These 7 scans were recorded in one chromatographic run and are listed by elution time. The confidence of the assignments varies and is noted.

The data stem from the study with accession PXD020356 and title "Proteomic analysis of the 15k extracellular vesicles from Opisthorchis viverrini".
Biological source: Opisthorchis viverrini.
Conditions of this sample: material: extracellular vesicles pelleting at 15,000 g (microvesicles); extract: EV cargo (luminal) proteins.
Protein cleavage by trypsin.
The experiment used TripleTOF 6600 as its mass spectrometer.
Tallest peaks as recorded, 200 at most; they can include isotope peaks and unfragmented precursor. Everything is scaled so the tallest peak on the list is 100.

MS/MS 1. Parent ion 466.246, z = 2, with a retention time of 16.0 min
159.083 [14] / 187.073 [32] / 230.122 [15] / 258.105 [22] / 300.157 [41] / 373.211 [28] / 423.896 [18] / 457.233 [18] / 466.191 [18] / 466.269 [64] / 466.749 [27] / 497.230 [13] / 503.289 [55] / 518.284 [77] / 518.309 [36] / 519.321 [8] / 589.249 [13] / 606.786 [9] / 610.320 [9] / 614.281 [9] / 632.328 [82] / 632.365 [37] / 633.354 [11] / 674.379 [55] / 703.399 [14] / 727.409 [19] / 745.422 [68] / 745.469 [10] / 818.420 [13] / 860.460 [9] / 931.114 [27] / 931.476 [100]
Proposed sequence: ADAGVTLER
Estimated probability: 0.75
Fragment matches:
y4: 518.284
y6: 674.379
y7: 745.422
y7^2: 373.211
y8: 860.460
b2: 187.073
b3: 258.105
y7-H2O: 727.409
b6-H2O: 497.230
b7-H2O: 610.320
prec-H2O^2: 457.233
prec: 931.476

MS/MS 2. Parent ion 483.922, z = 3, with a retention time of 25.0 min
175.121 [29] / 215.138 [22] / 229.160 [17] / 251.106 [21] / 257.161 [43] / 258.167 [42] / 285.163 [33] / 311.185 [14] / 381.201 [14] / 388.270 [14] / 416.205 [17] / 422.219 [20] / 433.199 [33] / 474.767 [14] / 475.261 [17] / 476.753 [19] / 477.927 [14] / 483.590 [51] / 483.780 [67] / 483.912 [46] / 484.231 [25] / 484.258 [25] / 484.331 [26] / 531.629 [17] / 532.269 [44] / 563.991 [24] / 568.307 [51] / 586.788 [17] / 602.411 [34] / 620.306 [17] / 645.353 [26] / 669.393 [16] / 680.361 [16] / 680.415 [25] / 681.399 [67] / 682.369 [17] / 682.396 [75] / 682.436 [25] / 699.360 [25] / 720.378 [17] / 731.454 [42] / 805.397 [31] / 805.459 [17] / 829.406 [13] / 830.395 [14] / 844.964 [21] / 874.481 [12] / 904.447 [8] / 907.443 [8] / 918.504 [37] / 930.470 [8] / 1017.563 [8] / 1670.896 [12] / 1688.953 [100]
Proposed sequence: FKITADELVEER
Estimated probability: 0.55
Fragment matches:
y1: 175.121
y3: 433.199
y4: 532.269
y5: 645.353
b7: 805.397
b8: 918.504
b9: 1017.563
prec-H2O^3: 477.927

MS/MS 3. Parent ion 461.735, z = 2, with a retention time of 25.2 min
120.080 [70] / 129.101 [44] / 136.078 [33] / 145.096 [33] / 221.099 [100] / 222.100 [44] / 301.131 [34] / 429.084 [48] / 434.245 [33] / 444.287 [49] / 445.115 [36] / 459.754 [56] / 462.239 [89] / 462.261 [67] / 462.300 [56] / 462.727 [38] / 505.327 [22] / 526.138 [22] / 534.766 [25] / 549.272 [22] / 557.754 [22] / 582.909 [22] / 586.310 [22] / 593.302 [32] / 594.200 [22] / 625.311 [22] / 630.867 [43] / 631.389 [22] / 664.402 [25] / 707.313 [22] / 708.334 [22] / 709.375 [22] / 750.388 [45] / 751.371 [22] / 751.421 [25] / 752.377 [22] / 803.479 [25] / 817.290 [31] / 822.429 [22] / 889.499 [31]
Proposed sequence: unknown

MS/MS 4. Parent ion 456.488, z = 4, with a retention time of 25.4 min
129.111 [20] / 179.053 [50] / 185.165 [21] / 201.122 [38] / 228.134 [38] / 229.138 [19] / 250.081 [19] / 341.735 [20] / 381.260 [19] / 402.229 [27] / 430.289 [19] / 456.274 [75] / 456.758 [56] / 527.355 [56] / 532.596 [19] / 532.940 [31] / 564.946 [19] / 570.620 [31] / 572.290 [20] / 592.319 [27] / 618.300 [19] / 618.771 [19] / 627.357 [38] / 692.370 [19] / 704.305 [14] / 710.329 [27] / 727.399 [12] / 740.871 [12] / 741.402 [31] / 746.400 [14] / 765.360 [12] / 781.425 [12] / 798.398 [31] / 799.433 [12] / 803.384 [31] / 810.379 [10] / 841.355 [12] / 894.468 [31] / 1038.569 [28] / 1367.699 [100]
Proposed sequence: LNDIDDVDKHMPGLLK
Estimated probability: 0.75
Fragment matches:
y5: 527.355
y9: 1038.569
y12: 1367.699
y14^2: 798.398
y15^3: 570.620
b2: 228.134

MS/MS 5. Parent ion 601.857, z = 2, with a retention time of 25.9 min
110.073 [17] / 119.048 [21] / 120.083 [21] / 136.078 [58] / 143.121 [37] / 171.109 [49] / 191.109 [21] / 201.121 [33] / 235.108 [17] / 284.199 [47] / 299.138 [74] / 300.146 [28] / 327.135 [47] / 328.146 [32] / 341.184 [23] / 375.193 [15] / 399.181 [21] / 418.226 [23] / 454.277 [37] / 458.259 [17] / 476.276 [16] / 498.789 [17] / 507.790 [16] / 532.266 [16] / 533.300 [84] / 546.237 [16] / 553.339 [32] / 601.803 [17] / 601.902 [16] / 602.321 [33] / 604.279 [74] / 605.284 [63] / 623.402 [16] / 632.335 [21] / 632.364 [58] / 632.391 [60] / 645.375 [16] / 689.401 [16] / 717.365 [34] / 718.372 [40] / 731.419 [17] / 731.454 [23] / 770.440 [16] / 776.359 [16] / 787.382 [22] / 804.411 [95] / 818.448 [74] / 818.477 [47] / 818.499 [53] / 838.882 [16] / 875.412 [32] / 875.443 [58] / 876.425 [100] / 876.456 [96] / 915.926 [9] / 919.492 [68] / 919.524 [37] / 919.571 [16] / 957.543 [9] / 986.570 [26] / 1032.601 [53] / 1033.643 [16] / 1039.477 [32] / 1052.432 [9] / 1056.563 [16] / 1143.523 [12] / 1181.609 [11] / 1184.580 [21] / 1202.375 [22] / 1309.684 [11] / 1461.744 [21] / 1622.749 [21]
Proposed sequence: AVLTSVVGTSLR
Estimated probability: 0.99
Calculated mass: 1201.7030 Da
Fragment matches:
y4: 476.276
y5: 533.300
y6: 632.364
y7: 731.454
y8: 818.477
y9: 919.524
y10: 1032.601
b2: 171.109
b3: 284.199
y10-H2O^2: 507.790
b6-H2O: 553.339

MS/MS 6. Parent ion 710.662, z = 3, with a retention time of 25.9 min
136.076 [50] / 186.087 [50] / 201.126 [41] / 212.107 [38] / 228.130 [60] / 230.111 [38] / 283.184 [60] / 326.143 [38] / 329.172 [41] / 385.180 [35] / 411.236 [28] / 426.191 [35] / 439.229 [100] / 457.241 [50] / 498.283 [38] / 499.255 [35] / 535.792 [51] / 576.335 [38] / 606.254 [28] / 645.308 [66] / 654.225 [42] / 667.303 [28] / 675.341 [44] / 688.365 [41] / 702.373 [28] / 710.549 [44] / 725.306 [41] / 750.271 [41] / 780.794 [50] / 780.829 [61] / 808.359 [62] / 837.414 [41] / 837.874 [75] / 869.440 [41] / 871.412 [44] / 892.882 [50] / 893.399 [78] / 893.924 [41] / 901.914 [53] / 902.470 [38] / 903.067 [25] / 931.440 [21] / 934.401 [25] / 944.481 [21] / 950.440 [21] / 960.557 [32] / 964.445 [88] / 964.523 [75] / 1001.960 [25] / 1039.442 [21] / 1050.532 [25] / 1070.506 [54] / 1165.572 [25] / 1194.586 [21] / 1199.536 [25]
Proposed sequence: GATVQLSNC[+57.0215]EYVYFGEHR
Estimated probability: 0.90
Calculated mass: 2128.9636 Da
Fragment matches:
y5: 645.308
y6: 808.359
y8: 1070.506
y9: 1199.536
y12^2: 780.829
b3: 230.111
b5: 457.241
b9: 931.440
y14-NH3^2: 892.882
b3-H2O: 212.107
b5-H2O: 439.229
imm. Y: 136.076

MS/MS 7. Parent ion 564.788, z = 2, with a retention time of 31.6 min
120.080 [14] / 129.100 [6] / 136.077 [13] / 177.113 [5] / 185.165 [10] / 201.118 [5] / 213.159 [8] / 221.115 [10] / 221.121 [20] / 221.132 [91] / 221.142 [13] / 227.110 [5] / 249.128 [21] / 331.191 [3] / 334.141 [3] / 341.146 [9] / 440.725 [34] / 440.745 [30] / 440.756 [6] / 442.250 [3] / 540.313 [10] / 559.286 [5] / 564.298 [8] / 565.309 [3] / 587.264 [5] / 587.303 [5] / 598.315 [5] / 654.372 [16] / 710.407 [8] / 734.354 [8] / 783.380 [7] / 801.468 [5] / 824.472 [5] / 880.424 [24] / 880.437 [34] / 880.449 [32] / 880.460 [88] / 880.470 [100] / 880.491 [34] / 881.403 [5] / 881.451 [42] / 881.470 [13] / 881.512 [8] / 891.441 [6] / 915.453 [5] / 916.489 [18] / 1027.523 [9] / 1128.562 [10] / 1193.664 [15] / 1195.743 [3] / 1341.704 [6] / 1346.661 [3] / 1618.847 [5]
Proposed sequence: TFPENVFFK
Estimated probability: 0.45
Fragment matches:
y4: 540.313
y5: 654.372
y7: 880.460
y7^2: 440.725
y8: 1027.523
b2: 249.128
a2: 221.132
internal PEN: 341.146
internal PENVFF: 734.354
imm. F: 120.080